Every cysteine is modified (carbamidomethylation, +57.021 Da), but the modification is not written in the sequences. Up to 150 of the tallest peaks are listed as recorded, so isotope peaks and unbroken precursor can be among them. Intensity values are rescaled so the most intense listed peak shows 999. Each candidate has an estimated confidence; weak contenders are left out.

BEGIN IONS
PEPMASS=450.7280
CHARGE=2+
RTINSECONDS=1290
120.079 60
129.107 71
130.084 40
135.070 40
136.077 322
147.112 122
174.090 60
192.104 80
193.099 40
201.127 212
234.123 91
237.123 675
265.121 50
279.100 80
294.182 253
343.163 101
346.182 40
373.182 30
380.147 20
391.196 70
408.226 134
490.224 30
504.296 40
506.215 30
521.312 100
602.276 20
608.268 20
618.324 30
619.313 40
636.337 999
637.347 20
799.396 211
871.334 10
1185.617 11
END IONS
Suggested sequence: TYDLNFK (confidence 99%)
Modifications: none | Formula: C42H61N9O13 | Precursor mass error: +2.8 ppm | Order not shown by the fragments: none
Assignments:
* 120.08 = imm F
* 136.08 = imm Y
* 147.11 = y1
* 237.12 = a2
* 265.12 = b2
* 279.10 = internal-YD
* 294.18 = y2
* 343.16 = internal-DLN
* 380.15 = b3
* 391.20 = y3-NH3
* 408.23 = y3
* 521.31 = y4
* 618.32 = y5-H2O
* 619.31 = y5-NH3
* 636.34 = y5
* 799.40 = y6

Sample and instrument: Sample conditions: organism: Hordeum vulgare; strain: Golden Promise; material: embryo; extract: phosphopeptide enrichment (HAMMOC, titania). The proteins underwent trypsin digestion. Measurements were performed with TripleTOF 5600 as the instrument.